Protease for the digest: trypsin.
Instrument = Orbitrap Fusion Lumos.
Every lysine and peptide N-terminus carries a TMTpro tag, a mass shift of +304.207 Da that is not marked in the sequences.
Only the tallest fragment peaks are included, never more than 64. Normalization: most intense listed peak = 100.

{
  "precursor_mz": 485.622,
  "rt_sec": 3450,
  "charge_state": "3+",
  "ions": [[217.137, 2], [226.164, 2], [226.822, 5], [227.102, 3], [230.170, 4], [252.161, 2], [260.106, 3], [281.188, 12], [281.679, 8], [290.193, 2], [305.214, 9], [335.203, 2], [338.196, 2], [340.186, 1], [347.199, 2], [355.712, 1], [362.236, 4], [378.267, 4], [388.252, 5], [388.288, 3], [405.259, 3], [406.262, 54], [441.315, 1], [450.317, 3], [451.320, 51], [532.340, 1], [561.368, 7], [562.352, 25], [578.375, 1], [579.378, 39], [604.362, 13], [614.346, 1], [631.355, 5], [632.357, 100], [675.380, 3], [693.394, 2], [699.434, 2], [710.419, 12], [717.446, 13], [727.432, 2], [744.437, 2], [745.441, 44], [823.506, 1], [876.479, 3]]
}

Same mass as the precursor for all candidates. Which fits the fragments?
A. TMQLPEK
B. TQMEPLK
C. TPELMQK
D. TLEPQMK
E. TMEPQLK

Answer: C
b and y ions matched: 3 for A, 3 for B, 11 for C, 6 for D and 3 for E.

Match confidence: very high
Peak assignments: 226.164 is y(1)++ | 227.102 is int(PE) | 260.106 is int(MQ) | 281.679 is y(2)-NH3++ | 290.193 is y(2)++ | 305.214 is intact tag | 340.186 is int(PEL) | 347.199 is y(3)-NH3++ | 355.712 is y(3)++ | 378.267 is a(1) | 406.262 is b(1) | 451.320 is y(1) | 561.368 is y(2)-H2O | 562.352 is y(2)-NH3 | 579.378 is y(2) | 604.362 is a(3) | 614.346 is b(3)-H2O | 632.357 is b(3) | 693.394 is y(3)-NH3 | 710.419 is y(3) | 717.446 is a(4) | 727.432 is b(4)-H2O | 745.441 is b(4) | 823.506 is y(4) | 876.479 is b(5)